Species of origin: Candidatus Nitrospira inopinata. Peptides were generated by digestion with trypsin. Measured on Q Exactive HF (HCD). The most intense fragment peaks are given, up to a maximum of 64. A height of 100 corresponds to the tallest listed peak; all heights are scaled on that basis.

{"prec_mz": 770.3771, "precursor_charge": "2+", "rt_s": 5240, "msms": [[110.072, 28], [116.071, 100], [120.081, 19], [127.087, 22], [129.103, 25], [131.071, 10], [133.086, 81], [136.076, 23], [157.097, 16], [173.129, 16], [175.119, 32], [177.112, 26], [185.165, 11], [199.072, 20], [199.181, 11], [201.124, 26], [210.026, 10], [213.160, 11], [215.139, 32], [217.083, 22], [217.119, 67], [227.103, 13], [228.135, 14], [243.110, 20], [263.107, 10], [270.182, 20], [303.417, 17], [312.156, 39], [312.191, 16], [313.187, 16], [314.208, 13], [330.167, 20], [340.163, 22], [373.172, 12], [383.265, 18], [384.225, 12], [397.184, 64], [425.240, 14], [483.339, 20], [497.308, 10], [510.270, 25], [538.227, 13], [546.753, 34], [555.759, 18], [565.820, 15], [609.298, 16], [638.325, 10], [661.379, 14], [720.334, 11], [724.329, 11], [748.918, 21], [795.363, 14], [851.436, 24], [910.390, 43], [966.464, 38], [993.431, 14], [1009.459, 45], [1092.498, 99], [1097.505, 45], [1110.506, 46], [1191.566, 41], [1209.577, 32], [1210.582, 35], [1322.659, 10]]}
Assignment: ESILMDNVQIGPHS, very high
Calculated mass: 1538.7399 Da
Matched intensity: 27%
Bonds covered: 10 of 13
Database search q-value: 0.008
From protein: Glucose-1-phosphate adenylyltransferase (glgC, A0A0S4KXV4)
Residues: 346-359
Precursor neutral mass: 1538.740 Da
Fragment ions: y2 +HS 243.110, y3 +P 340.163, y4 +G 397.184, y5 +I 510.270, y6 +Q 638.325, y8 +NV 851.436, y9 +D 966.464, y10 +M 1097.505, y11 +L 1210.582, b2 +ES 217.083, b3 +I 330.167, b2-H2O 199.072, b3-H2O 312.156, b4-H2O 425.240, internal SIL 314.208, imm. H 110.072